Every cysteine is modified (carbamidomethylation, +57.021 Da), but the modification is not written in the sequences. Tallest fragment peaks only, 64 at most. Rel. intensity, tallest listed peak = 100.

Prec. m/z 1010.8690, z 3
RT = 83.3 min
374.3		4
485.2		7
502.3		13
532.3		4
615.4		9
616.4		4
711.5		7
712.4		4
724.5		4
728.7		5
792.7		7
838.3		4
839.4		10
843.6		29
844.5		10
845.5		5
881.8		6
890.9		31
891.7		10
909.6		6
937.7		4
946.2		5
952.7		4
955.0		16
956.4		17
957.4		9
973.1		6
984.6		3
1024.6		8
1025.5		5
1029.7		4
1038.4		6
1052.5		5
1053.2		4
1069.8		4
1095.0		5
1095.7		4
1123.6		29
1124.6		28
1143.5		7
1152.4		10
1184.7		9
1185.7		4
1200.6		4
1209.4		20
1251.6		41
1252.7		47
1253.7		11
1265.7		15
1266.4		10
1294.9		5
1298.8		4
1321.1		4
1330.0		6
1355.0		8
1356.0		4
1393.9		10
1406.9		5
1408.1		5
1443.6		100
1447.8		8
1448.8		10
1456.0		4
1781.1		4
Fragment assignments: {"374.3": "y3", "502.3": "y4", "615.4": "y5", "843.6": "y7", "956.4": "y8", "1069.8": "y9", "1184.7": "y10", "1355.0": "y12", "792.7": "y14++", "890.9": "y16++", "955.0": "y17++", "838.3": "b8", "909.6": "b9", "1024.6": "b10", "1123.6": "b11", "1251.6": "b12", "1447.8": "b14", "724.5": "b14++", "1152.4": "b22++", "485.2": "y4-NH3", "711.5": "y6-NH3", "532.3": "b5-H2O", "616.4": "y5 13C", "844.5": "y7 13C", "957.4": "y8 13C", "1025.5": "b10 13C", "1185.7": "y10 13C", "1356.0": "y12 13C"}
Peptide: (+27.99)-AHVTLGCAADVQPVQTGLDLLDILQQVK 85%; alternatively AHVT(+27.99)LGCAADVQPVQTGLDLLDILQQVK 5%
The doubt is over which residue is modified.
Mods: formylation on the N-terminus; Molecular formula: C132H220N36O43S; Precursor mass error: -0.1 ppm; Intensity explained: 44%; Protein: 2',3'-cyclic-nucleotide 3'-phosphodiesterase (Cnp, P16330); Location: 328-355; Organism: Mus musculus; Order not shown by the fragments: A1-A8, P13-V14, Q15-T16, G17-L18, Q26-K28

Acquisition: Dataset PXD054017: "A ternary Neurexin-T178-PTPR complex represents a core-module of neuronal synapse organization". Species in the dataset: Mus musculus and Rattus norvegicus. Multi-epitope affinity purifications with many antibodies against synaptic proteins, using solubilized mouse brain membranes, were analysed by label-free MS to map trans-synaptic protein networks; IgG and target-knockout APs serve as negative controls. Knockdown of the tetraspanin T178B in cultured neurons tested its role in the Neurexin-T178-PTPR core module. Recorded for this sample: material: brain membrane fraction; treatment: affinity purification with anti-RTN4R; method: Orbitrap Elite, CID top10. Peptides were generated by digestion with trypsin. The fragment scans are low resolution (about ±0.5 m/z).